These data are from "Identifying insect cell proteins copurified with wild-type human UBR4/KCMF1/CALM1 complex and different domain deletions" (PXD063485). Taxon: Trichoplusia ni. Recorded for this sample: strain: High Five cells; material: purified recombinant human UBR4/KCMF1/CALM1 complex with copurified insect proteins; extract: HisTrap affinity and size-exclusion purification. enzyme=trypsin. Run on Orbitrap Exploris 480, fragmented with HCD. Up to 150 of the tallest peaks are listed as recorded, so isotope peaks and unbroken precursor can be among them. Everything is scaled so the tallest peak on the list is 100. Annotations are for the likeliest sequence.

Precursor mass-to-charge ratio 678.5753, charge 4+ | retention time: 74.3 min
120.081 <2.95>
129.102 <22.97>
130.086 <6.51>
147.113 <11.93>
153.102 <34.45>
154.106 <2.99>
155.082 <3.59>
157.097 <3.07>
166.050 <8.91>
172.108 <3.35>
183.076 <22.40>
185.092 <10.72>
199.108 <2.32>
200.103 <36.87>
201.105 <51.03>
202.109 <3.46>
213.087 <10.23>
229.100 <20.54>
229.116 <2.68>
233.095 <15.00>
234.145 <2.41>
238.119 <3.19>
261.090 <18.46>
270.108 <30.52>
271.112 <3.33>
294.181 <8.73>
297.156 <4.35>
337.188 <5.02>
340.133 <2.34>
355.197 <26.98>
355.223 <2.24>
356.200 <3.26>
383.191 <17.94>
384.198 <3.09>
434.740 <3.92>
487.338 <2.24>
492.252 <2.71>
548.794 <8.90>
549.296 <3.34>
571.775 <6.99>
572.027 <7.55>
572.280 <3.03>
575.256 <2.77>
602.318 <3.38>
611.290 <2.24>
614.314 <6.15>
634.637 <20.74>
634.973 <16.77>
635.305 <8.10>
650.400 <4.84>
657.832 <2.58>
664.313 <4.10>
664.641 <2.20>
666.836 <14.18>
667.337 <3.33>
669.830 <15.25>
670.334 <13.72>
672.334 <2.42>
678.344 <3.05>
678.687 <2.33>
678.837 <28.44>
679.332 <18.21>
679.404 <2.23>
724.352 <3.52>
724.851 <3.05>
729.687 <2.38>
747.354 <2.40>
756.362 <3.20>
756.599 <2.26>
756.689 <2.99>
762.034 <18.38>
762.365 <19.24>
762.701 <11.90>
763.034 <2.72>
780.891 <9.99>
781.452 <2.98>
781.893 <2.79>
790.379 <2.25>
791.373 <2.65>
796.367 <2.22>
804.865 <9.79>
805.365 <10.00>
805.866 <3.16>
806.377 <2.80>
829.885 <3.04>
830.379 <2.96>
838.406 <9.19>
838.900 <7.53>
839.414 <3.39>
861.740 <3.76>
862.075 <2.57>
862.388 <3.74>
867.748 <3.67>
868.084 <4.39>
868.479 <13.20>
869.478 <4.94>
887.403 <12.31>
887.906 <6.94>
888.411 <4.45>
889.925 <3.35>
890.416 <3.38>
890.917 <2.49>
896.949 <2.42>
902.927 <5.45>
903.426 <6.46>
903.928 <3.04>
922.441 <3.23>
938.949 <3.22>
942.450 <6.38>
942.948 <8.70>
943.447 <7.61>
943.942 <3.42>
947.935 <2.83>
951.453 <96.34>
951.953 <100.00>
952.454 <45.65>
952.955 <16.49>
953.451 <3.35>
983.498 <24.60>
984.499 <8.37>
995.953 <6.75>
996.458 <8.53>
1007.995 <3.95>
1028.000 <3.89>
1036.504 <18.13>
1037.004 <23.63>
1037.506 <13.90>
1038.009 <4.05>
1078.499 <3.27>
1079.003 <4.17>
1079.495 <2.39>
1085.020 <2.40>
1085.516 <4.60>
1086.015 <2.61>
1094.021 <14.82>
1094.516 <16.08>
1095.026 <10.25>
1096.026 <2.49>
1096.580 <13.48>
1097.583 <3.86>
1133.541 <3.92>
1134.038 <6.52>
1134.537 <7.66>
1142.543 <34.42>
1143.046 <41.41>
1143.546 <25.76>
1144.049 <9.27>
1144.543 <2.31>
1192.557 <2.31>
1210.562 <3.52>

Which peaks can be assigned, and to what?
147.113 [y1 +K]; 294.181 [y2 +F]; 602.318 [y10++]; 666.836 [y11++ +E]; 724.352 [y12++ +D]; 780.891 [y13++ +I]; 838.406 [y14++ +D]; 902.927 [y15++ +E]; 951.453 [y16++ +P]; 634.637 [y16+++]; 1007.995 [y17++ +L]; 672.334 [y17+++]; 1036.504 [y18++ +G]; 1094.021 [y19++ +D]; 729.687 [y19+++]; 1142.543 [y20++ +P]; 762.034 [y20+++]; 200.103 [b2 +AQ]; 297.156 [b3 +P]; 129.102 [y1-H2O]; 130.086 [y1-NH3]; 657.832 [y11-H2O++]; 829.885 [y14-NH3++]; 942.450 [y16-H2O++]; 942.948 [y16-NH3++]; 1028.000 [y18-NH3++]; 1085.020 [y19-H2O++]; 1133.541 [y20-H2O++]; 1134.038 [y20-NH3++]; 183.076 [b2-NH3]; 890.416 [b9-NH3]; 1085.516 [b20-H2O++]; 172.108 [a2]; 185.092 [int. PD-CO]; 201.105 [int. PM-CO]; 213.087 [int. PD]; 229.100 [int. PM]; 229.116 [int. DI]; 270.108 [int. PDG]; 383.191 [int. PDGL]; 611.290 [int. PMPDGL]; 120.081 [imm. F]; 202.109 [int. PM-CO isotope]; 271.112 [int. PDG isotope]; 384.198 [int. PDGL isotope]; 634.973 [y16+++ isotope]; 635.305 [y16+++ 2nd isotope]; 667.337 [y11++ isotope]; 724.851 [y12++ isotope]; 762.365 [y20+++ isotope]; 762.701 [y20+++ 2nd isotope]; 763.034 [y20+++ 3rd isotope]; 903.426 [y15++ isotope]; 903.928 [y15++ 2nd isotope]; 943.447 [y16-NH3++ isotope]; 943.942 [y16-NH3++ 2nd isotope]; 951.953 [y16++ isotope]; 952.454 [y16++ 2nd isotope]; 952.955 [y16++ 3rd isotope]; 1037.004 [y18++ isotope]; 1037.506 [y18++ 2nd isotope]; 1038.009 [y18++ 3rd isotope]; 1086.015 [b20-H2O++ isotope]; 1094.516 [y19++ isotope]; 1095.026 [y19++ 2nd isotope]; 1134.537 [y20-NH3++ isotope]; 1143.046 [y20++ isotope]; 1143.546 [y20++ 2nd isotope]; 1144.049 [y20++ 3rd isotope]

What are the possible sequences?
{"AQPMPDGLPEDIDEGRVNPRDDFK": "very high, 99%"}

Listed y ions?
y1, y2, y10, y11, y12, y13, y14, y15, y16, y17, y18, y19 and y20.

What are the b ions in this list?
b2 and b3.

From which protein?
Translation elongation factor 2-like (LOC113505410, A0A7E5WSW3), residues 592 to 615; it is shared, with other genes numbering 1.

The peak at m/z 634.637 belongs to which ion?
Assignment for m/z 634.637: y16+++, i.e. the last 16 residues (PEDIDEGRVNPRDDFK), charge 3+.